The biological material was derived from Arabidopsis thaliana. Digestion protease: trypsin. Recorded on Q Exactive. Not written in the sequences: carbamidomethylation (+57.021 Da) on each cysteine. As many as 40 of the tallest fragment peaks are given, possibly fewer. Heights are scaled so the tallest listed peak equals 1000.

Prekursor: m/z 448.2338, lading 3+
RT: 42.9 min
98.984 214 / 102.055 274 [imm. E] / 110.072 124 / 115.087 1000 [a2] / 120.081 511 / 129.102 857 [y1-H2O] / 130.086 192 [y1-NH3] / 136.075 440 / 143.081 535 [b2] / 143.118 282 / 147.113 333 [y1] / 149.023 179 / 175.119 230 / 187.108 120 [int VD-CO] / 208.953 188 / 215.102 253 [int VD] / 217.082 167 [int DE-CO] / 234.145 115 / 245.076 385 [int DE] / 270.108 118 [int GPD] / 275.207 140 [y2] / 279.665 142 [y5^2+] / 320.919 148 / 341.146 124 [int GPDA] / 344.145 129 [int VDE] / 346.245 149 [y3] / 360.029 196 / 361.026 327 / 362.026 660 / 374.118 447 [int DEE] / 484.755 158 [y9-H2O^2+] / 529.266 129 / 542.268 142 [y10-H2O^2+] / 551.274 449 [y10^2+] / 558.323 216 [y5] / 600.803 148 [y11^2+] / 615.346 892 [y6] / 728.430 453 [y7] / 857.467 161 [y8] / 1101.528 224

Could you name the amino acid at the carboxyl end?
It is lysine (K).

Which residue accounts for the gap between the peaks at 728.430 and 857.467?
The spacing of 129.037 matches glutamate (E), whose residue mass is 129.043.

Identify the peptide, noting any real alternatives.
{"AAVDEELGPDAKK": "firm"}

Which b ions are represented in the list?
b2.

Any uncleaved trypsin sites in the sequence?
1: after K12.

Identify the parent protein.
Pre-mRNA-processing factor 19 homolog 2 (PRP19B, O22785), residues 155 to 167 (other genes whose proteins hold it: 2).

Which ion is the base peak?
The peak at m/z 115.087 belongs to a2, i.e. the first 2 residues (AA), charge 1+, minus CO.